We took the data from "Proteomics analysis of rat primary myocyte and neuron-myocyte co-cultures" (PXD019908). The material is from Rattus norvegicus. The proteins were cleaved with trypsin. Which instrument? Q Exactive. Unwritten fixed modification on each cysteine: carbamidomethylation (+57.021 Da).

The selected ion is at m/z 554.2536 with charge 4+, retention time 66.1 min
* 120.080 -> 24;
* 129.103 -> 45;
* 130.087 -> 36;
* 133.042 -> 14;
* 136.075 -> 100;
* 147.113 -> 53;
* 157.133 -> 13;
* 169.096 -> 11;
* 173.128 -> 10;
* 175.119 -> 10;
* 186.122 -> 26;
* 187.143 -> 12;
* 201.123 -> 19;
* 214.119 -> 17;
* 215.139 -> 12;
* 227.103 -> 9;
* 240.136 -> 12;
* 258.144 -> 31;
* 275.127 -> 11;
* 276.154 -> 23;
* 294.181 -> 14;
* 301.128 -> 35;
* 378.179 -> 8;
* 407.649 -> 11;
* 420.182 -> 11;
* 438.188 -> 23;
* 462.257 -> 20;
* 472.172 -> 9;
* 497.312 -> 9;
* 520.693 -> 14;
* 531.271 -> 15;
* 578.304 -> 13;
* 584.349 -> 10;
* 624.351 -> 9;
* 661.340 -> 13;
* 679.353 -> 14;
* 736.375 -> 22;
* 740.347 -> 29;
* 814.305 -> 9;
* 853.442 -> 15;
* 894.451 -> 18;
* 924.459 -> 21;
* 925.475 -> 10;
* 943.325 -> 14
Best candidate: YHHCTDEPLHAIYDSVEK (0.99)
Formula: C97H140N26O32S | Error: +0.2 ppm | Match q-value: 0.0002 | Organism: Rattus norvegicus | Order not fixed by the main ion series: Y1-H2, C4-D6, Y13-D14, S15-V16
Identified fragments: y_1+ at 147.113; y_2+ at 276.154; y_4+ at 462.257; y_6+ at 740.347; y_7+ at 853.442; y_8+ at 924.459; y_9++ at 531.271; b_2+ at 301.128; b_3+ at 438.188; b_6+ at 814.305; b_6++ at 407.649; b_7+ at 943.325; b_7++ at 472.172; b_8++ at 520.693; y_1-H2O+ at 129.103; y_1-NH3+ at 130.087; y_2-H2O+ at 258.144; b_3-H2O+ at 420.182; EP internal at 227.103; HH internal at 275.127; immonium C(cam) at 133.042; immonium Y at 136.075